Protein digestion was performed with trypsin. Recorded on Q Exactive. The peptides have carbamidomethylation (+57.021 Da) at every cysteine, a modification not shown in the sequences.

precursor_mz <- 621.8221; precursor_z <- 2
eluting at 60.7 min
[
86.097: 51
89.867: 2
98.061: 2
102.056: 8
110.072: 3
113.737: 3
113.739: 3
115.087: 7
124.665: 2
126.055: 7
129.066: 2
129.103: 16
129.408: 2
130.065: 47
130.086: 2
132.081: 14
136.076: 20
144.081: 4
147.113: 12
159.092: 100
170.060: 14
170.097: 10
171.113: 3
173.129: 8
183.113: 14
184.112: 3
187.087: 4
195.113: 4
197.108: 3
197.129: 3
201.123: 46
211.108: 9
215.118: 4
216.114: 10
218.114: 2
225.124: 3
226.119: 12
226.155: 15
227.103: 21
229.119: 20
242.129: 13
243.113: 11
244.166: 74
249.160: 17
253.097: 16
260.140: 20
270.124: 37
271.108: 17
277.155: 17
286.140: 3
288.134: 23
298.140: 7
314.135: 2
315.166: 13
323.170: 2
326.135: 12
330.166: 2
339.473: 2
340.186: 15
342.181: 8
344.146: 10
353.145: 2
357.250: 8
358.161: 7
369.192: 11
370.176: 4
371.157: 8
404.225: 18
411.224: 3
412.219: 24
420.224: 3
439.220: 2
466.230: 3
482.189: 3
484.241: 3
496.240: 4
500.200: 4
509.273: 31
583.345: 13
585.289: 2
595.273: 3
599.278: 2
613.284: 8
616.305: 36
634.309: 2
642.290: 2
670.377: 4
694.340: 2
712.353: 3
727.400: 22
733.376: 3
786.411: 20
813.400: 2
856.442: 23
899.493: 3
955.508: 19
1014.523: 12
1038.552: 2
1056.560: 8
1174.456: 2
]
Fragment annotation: 86.097 [immonium L/I] | 102.056 [immonium E] | 129.103 [y1-H2O] | 130.086 [y1-NH3] | 147.113 [y1] | 159.092 [immonium W] | 226.155 [y2-H2O] | 244.166 [y2] | 260.140 [a2] | 270.124 [b2-H2O] | 286.140 [int(VEG)] | 288.134 [b2] | 314.135 [int(SPE)] | 330.166 [int(TVE)] | 340.186 [int(PEI)] | 357.250 [y3] | 369.192 [b3-H2O] | 371.157 [int(EGSP)] | 583.345 [y5] | 642.290 [b6-H2O] | 670.377 [y6] | 727.400 [y7] | 856.442 [y8] | 955.508 [y9] | 1038.552 [y10-H2O] | 1056.560 [y10]
Peptide call: WTVEGSPEIPK
Confidence in the match: 99%
Modifications: none
Molecular formula: C57H87N13O18
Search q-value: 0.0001
Measured neutral mass: 1241.630 Da
Order taken from the database: P7-E8
Likely also present: IYVEEVPPPQA (2+, m/z 621.32): 218.114 [y2] | 277.155 [b2] | 315.166 [y3] | 412.219 [y4] | 509.273 [y5] | 634.309 [b5] | 733.376 [b6]